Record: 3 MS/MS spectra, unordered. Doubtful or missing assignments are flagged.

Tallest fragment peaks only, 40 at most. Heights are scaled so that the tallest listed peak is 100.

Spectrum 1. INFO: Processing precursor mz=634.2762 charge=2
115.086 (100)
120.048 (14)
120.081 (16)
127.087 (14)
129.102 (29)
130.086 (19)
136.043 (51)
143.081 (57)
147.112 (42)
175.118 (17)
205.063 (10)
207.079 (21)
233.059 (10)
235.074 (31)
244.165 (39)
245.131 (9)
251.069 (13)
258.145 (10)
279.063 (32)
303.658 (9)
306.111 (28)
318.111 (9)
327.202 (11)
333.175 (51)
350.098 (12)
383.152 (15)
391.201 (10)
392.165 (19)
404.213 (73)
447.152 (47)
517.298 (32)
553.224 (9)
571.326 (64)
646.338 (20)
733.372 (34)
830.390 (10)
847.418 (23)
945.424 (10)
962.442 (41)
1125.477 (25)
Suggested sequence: AAM(+31.99)DNSEIAGEK [0.90]
PTMs: dioxidation on M3; Elemental formula: C49H82N14O23S; Monoisotopic mass: 1266.5398 Da; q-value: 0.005; Observed mass: 1266.538 Da
Assignments: a2 = 115.086; y4 = 404.213; b2 = 143.081; y3 = 333.175; y1 = 147.112; y9 = 962.442; y7 = 733.372; y5 = 517.298; internal M(+31.99)D = 279.063; internal AM(+31.99) = 235.074; y1-H2O = 129.102; b3 = 306.111; y10 = 1125.477; y8 = 847.418; internal AM(+31.99)-CO = 207.079; y6 = 646.338; y1-NH3 = 130.086; internal M(+31.99)D-CO = 251.069; internal AM(+31.99)D = 350.098; y8-NH3 = 830.390; y2-H2O = 258.145

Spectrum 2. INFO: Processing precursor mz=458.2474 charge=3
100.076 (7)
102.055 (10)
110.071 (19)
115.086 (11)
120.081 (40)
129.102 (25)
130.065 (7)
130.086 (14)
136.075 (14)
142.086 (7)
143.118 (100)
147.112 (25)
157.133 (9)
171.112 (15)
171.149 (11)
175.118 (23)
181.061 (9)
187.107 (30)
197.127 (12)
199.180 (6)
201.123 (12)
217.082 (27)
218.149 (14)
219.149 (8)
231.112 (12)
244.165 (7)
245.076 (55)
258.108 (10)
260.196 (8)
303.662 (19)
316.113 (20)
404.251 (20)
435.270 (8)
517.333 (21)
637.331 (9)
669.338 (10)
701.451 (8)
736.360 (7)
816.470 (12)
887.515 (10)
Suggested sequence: AVDEAADALLK(+58.01)AK [0.75]
Observed mass: 1371.720 Da
Assignments: a2 = 143.118; y1-H2O = 129.102; y1 = 147.112; y4 = 517.333; internal DEA = 316.113; y3 = 404.251; b2 = 171.112; y1-NH3 = 130.086; y2 = 218.149; y2-NH3 = 201.123; y8 = 887.515; imm(E) = 102.055; internal AAD = 258.108; y6 = 701.451

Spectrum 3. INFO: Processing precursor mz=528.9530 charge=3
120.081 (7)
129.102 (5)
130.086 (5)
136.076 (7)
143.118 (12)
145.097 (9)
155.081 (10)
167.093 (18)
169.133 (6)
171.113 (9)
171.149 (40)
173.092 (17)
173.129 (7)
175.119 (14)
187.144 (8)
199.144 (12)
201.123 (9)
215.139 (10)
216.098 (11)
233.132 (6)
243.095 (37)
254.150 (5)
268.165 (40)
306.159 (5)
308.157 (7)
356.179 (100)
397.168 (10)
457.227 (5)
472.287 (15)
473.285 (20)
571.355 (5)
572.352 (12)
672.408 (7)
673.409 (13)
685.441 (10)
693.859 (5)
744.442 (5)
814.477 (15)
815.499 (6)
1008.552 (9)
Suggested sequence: VVSQYH(+57.02)ELVVQAR [0.90]
PTMs: carbamidomethylation on H6; Elemental formula: C70H113N21O21; Monoisotopic mass: 1583.8420 Da; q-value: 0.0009; Observed mass: 1583.837 Da
Assignments: a2 = 171.149; b3-H2O = 268.165; y4 = 473.285; y7 = 814.477; y1 = 175.119; y5 = 572.352; b2 = 199.144; y6 = 685.441; y8 = 1008.552; imm(Y) = 136.076; y11++ = 693.859

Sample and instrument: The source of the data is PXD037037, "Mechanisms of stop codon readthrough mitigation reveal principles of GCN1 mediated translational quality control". The study's record names Caenorhabditis elegans and Homo sapiens. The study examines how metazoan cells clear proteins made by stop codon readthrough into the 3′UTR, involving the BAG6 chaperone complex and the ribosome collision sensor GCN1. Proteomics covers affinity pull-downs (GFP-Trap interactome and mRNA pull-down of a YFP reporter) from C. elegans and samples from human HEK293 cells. Enzymatic digestion was performed using trypsin. Measured on Q Exactive HF (HCD).